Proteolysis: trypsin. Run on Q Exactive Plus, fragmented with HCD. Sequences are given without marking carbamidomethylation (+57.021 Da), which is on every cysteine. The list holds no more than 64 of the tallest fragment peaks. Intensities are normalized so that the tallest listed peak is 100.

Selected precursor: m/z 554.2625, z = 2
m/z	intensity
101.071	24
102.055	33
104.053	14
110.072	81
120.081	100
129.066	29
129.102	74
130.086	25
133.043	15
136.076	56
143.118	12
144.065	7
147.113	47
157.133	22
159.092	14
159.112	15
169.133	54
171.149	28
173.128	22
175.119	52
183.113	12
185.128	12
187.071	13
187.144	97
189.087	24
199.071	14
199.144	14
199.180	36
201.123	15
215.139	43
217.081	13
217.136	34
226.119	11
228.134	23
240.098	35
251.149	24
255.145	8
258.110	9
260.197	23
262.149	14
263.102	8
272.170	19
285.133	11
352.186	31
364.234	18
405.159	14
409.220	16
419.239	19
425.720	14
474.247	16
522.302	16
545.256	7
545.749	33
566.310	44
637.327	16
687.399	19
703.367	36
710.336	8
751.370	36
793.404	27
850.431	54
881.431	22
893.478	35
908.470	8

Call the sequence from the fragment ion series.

The precursor at m/z 554.2625, charge 2+, has a neutral mass of 1106.510 Da.

The y-ion series, read from the C-terminus, with a start of 19.018 (water plus a proton):
y1 175.119: +156.101 = R
y2 272.170: +97.051 = P
y3 419.239: +147.069 = F
y4 566.310: +147.071 = F
y5 703.367: +137.057 = H
y6 850.431: +147.064 = F
Spacing between the final y ion and MH+: 257.09 = a gap that may be C(+57.02) + P, or E + Q (this step gives no order)

Combined: [gap 257.09]FHFFPR. These steps give only the mass of each gap.

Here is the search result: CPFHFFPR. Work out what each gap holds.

Gap 257.09 -> C(+57.02)P (257.083)
Calculated mass 1106.512 Da; observed 1106.510 Da.

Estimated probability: 99%
Annotation: imm H = 110.07, imm F = 120.08, a1 = 133.04, y1 = 175.12, y2-NH3 = 255.15, y2 = 272.17, y5++ = 352.19, b3 = 405.16, y3 = 419.24, y6++ = 425.72, y7++ = 474.25, p-H2O++ = 545.26, p-NH3++ = 545.75, y4 = 566.31, y5 = 703.37, y6 = 850.43
Likely also present: EQVNDLFSR, charge 2, m/z 554.27; its peaks: b2 = 258.11, y2 = 262.15, y3 = 409.22, y4 = 522.30, y5 = 637.33, y6 = 751.37